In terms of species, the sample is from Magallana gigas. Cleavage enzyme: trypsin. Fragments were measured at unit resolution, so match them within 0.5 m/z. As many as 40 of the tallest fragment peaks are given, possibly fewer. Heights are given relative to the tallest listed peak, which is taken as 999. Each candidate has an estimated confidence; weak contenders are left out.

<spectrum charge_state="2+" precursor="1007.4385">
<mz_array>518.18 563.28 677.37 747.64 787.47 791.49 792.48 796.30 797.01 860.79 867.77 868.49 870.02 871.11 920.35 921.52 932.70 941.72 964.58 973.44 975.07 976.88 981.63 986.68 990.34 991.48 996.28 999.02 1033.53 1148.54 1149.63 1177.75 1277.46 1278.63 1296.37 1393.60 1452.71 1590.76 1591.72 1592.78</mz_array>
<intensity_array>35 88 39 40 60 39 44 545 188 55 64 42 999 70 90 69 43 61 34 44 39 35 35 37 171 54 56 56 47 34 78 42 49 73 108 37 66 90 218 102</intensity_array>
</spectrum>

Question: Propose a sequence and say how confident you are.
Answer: FEFPTDEDIEDISEEAK, 90%

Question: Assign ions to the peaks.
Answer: 563.28 is y5 | 791.49 is y7 | 920.35 is y8 | 1033.53 is y9 | 1148.54 is y10 | 1277.46 is y11 | 1590.76 is y14 | 796.30 is y14^2